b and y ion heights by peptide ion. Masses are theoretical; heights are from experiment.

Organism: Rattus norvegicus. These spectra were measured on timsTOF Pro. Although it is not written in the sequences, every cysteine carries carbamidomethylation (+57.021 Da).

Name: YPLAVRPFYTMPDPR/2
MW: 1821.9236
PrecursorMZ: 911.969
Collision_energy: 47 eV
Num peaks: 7
272.172 100 y2
374.207 66 b3
445.245 62 b4
484.251 61 y4
544.313 71 b5
700.414 47 b6
1551.766 9 b13

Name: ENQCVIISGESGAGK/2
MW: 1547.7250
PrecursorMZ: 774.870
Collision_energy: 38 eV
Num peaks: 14
244.093 36 b2
372.151 66 b3
419.225 45 y5
532.182 29 b4
605.289 25 y7
631.250 43 b5
692.321 64 y8
744.334 43 b6
805.405 100 y9
857.419 45 b7
918.489 51 y10
1017.557 47 y11
1130.515 23 b10
1177.588 43 y12

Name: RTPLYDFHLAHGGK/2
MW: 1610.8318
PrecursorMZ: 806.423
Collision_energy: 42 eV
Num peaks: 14
398.215 76 y4
469.252 25 y5
582.336 100 y6
631.356 43 b5
719.395 75 y7
746.383 75 b6
866.463 82 y8
893.452 59 b7
981.490 64 y9
1030.510 11 b8
1144.553 41 y10
1214.632 70 b10
1351.691 46 b11
1354.690 83 y12

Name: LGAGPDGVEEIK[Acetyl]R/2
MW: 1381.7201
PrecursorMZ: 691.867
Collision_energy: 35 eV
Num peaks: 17
299.171 70 b4
458.309 42 y3
511.251 88 b6
587.351 76 y4
667.341 22 b8
716.394 41 y5
796.384 51 b9
815.462 30 y6
872.484 71 y7
925.426 45 b10
987.511 100 y8
1038.510 82 b11
1084.563 47 y9
1141.585 54 y10
1208.616 33 b12
1212.622 44 y11
1269.643 66 y12